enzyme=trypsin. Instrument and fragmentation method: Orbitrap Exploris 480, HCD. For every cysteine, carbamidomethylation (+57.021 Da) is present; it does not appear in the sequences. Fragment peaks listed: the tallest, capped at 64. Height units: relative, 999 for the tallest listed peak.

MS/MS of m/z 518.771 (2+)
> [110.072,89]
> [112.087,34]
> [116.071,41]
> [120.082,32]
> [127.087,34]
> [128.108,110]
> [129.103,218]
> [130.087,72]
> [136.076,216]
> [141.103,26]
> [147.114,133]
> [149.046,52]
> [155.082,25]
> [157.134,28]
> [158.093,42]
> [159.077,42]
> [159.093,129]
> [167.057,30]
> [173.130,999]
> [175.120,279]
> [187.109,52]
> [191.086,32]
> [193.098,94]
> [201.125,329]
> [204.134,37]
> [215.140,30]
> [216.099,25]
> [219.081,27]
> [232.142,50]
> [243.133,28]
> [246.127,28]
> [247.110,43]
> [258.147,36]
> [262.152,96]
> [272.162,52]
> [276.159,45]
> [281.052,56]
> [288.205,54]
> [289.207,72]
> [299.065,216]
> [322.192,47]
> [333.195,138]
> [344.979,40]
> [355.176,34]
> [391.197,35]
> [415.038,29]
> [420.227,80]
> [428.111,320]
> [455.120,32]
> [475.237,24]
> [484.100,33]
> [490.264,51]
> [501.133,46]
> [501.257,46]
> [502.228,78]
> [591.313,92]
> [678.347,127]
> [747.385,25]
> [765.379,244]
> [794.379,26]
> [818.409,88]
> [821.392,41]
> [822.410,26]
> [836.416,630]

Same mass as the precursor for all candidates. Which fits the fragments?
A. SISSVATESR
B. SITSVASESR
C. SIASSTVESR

Final answer: C, SIASSTVESR. Matches (b and y ions) = 5 for A, 5 for B and 10 for C.

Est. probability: 0.99
Explained peaks: immonium R-NH3 (112.087) | y(1)-NH3 (158.093) | internal AS (159.077) | a(2) (173.130) | y(1) (175.120) | b(2) (201.125) | y(2) (262.152) | b(3) (272.162) | y(3) (391.197) | y(4) (490.264) | y(5) (591.313) | y(6) (678.347) | y(7) (765.379) | y(8)-H2O (818.409) | y(8) (836.416)